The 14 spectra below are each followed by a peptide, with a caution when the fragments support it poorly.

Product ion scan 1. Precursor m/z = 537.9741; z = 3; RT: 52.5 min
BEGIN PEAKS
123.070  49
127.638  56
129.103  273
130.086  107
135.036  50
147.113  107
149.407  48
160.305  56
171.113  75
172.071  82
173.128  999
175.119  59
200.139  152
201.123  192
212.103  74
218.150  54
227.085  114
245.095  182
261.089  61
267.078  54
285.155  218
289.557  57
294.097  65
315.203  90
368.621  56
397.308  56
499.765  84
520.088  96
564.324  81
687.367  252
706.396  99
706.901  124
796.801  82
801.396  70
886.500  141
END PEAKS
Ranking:
1. SLGNILQAKPTSSPAK	good
PTMs: none; Elemental formula: C70H122N20O23; Calculated mass: 1610.8992 Da
Peak assignments: 129.103: y1-H2O, 130.086: y1-NH3, 147.113: y1, 171.113: LG internal, 172.071: GN internal, 173.128: a2, 200.139: y2-H2O, 201.123: b2, 218.150: y2, 285.155: LGN internal, 315.203: y3, 564.324: y11²⁺, 687.367: y7, 706.396: y14²⁺, 706.901: y14²⁺ M+1, 886.500: y9

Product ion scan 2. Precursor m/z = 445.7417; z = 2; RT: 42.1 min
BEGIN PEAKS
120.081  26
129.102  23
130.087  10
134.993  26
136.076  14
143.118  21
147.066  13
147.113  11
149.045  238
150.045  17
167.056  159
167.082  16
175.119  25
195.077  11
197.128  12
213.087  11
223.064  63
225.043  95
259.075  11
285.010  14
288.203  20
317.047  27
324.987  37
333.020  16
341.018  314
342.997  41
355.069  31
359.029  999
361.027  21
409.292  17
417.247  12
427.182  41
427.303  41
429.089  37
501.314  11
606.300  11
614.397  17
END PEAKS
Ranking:
1. EM[+15.9949]LAAALR	good
PTMs: oxidation on M2; Elemental formula: C37H67N11O12S; Calculated mass: 889.4691 Da
Peak assignments: 175.119: y1, 213.087: b2-CH4SO, 259.075: b2-H2O, 288.203: y2, 501.314: y5, 614.397: y6

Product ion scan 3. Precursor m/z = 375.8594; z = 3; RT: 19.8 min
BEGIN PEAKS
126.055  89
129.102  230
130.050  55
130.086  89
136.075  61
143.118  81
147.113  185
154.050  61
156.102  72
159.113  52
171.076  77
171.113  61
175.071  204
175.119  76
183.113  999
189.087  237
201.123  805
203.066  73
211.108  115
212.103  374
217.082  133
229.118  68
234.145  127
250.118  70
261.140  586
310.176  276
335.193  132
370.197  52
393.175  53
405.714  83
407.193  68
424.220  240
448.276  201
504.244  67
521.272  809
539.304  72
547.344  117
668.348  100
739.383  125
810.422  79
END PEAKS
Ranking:
1. SEVAAENHLR	good
PTMs: none; Elemental formula: C46H76N16O17; Calculated mass: 1124.5574 Da
Peak assignments: 175.119: y1, 189.087: a2, 217.082: b2, 370.197: y6²⁺, 405.714: y7²⁺, 539.304: y4, 668.348: y5, 739.383: y6, 810.422: y7

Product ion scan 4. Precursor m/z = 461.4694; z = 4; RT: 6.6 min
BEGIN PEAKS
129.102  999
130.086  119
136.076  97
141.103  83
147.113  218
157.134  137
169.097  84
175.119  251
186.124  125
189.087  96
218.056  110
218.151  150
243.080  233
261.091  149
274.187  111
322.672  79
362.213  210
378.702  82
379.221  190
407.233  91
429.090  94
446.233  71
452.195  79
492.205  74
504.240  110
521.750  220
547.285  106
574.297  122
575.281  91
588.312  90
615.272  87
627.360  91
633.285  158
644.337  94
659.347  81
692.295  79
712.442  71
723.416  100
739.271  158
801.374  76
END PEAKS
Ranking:
1. GKADAGKEGNNPAENGDAK	good
PTMs: none; Elemental formula: C73H119N25O31; Calculated mass: 1841.8504 Da
Peak assignments: 129.102: y1-H2O, 130.086: y1-NH3, 147.113: y1, 169.097: b2-NH3, 186.124: b2, 218.151: y2, 504.240: y5, 521.750: b11²⁺, 615.272: y6-H2O, 633.285: y6, 801.374: y8

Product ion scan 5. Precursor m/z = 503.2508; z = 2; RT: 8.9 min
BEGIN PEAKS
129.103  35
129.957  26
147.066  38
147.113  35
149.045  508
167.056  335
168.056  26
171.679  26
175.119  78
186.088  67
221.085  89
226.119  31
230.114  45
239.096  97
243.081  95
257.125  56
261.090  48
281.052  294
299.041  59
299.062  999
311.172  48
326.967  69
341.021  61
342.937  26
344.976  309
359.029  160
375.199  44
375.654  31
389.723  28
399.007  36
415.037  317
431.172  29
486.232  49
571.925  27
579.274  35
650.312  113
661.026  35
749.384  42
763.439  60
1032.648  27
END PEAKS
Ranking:
1. ANAVASSTER	good
PTMs: none; Elemental formula: C39H68N14O17; Calculated mass: 1004.4887 Da
Peak assignments: 175.119: y1, 186.088: b2, 257.125: b3, 579.274: y5, 650.312: y6, 749.384: y7

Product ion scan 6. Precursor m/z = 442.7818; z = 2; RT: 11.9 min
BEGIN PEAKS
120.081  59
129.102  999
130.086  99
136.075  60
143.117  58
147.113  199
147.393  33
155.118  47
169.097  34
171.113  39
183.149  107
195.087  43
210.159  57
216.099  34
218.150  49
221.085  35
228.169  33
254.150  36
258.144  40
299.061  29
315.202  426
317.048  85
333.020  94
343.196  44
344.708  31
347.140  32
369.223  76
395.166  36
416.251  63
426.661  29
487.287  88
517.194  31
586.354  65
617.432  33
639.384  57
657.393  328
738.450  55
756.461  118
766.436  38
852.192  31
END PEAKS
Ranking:
1. KVAVATPAK	firm
PTMs: none; Elemental formula: C40H73N11O11; Calculated mass: 883.5491 Da
Peak assignments: 129.102: y1-H2O, 130.086: y1-NH3, 143.117: VA-CO internal, 147.113: y1, 169.097: PA internal, 171.113: VA internal, 210.159: b2-H2O, 218.150: y2, 228.169: b2, 315.202: y3, 343.196: AVAT internal, 416.251: y4, 487.287: y5, 586.354: y6, 639.384: y7-H2O, 657.393: y7, 738.450: b8, 756.461: y8

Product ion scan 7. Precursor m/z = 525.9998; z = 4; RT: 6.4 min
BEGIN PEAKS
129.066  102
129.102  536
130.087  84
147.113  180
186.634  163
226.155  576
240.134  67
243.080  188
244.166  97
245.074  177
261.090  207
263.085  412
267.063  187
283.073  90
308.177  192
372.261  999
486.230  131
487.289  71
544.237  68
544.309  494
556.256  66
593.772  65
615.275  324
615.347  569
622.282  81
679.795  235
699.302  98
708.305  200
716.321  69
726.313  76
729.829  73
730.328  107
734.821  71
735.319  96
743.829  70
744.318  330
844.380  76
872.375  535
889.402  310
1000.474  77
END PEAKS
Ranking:
1. [+42.0106]-M[+15.9949]AGSGGLGGGAGGGQGAGAGQGAALR	tentative
2. QMETTQNLVDSYM[+15.9949]AIVNK	speculative
Peak assignments (first sequence): 243.080: b2-H2O, 261.090: b2, 308.177: y6²⁺, 487.289: y5, 615.347: y6

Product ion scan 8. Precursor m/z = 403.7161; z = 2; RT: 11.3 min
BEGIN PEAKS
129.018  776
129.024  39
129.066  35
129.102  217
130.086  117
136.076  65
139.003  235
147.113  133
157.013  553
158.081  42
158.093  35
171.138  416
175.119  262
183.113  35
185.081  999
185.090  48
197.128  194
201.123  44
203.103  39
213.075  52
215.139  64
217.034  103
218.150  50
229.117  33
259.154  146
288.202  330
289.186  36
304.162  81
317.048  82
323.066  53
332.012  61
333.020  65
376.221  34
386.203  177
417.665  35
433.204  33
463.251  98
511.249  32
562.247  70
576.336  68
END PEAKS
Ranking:
1. ETLSSAAK	good
PTMs: none; Elemental formula: C33H59N9O14; Calculated mass: 805.4181 Da
Peak assignments: 129.102: y1-H2O, 130.086: y1-NH3, 147.113: y1, 201.123: y2-NH3, 203.103: a2, 218.150: y2, 289.186: y3, 376.221: y4, 463.251: y5, 576.336: y6

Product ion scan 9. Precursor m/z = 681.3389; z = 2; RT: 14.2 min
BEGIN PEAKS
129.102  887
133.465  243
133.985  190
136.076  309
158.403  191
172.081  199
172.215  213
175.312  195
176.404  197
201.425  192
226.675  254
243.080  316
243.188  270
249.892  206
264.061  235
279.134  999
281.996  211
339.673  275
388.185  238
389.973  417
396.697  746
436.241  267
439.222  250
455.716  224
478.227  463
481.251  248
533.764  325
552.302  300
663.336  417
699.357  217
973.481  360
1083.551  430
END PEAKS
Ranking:
1. KAGMQFTM[+15.9949]LYR	tentative
2. KAGM[+15.9949]QFTMLYR	speculative
Peak assignments (first sequence): 136.076: Y immonium, 663.336: b6, 699.357: y5

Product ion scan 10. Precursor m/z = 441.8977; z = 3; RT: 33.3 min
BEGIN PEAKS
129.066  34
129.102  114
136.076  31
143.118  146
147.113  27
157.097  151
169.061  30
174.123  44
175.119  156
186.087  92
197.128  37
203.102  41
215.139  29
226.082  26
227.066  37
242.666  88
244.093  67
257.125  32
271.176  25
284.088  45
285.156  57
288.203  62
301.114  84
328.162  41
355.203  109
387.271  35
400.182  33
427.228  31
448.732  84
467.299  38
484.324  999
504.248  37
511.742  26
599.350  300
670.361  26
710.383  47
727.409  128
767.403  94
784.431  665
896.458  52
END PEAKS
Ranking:
1. GAAAAAGSPGPGAAAAR	fair
Peak assignments: 129.066: b2, 175.119: y1, 670.361: y8, 767.403: y9

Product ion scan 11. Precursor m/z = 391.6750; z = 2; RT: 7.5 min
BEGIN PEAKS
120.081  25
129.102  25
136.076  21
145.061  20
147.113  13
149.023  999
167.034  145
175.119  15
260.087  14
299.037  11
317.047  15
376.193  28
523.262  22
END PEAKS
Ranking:
1. DGSFNSR	good
PTMs: none; Elemental formula: C31H47N11O13; Calculated mass: 781.3355 Da
Peak assignments: 120.081: F immonium, 145.061: a2, 175.119: y1, 260.087: b3, 376.193: y3, 523.262: y4

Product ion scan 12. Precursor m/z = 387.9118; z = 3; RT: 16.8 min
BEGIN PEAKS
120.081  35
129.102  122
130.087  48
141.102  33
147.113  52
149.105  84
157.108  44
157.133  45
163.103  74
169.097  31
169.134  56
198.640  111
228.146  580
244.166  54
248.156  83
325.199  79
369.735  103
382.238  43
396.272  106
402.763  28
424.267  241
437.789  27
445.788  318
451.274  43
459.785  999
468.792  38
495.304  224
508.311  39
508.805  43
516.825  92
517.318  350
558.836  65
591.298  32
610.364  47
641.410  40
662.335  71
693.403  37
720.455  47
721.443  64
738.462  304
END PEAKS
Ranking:
1. RPLAGAPVPKR	speculative
2. RPLGAAPVPKR	speculative
3. AKRLGQFLTK	speculative
Peak assignments (first sequence): 157.108: y1-H2O, 248.156: b5²⁺, 382.238: precursor-NH3³⁺, 495.304: b5

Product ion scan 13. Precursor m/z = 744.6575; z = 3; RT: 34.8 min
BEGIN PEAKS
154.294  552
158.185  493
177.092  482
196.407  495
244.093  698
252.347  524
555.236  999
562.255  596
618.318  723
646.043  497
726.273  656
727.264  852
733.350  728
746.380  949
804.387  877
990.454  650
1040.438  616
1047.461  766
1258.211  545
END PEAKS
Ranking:
1. SC[+57.0215]HAVSQTQGEGDAADGEIGSR	good
PTMs: carbamidomethylation on C2; Elemental formula: C86H138N30O38S; Calculated mass: 2230.9509 Da
Peak assignments: 244.093: GEG internal, 555.236: b5, 618.318: y6, 733.350: y7, 804.387: y8, 990.454: y10, 1047.461: y11

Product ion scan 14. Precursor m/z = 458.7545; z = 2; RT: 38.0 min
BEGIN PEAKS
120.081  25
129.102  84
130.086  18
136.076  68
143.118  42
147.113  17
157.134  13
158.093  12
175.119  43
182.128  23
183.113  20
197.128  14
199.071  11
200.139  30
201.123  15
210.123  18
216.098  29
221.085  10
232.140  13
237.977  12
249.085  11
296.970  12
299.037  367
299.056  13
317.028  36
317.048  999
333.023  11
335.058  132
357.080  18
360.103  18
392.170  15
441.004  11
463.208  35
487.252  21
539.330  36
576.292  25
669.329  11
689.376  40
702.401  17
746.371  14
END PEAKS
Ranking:
1. QVLLAGC[+57.0215]R	good
PTMs: carbamidomethylation on C7; Elemental formula: C38H69N13O11S; Calculated mass: 915.4960 Da
Peak assignments: 158.093: y1-NH3, 175.119: y1, 200.139: a2, 210.123: b2-H2O, 392.170: y3, 463.208: y4, 576.292: y5, 689.376: y6

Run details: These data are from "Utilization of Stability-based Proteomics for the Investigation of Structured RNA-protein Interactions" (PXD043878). Derived from Homo sapiens. Sample conditions: strain: LNCaP; material: nuclear lysate. The sample was digested using trypsin. Precursors were fragmented using HCD; instrument: Orbitrap Exploris 480.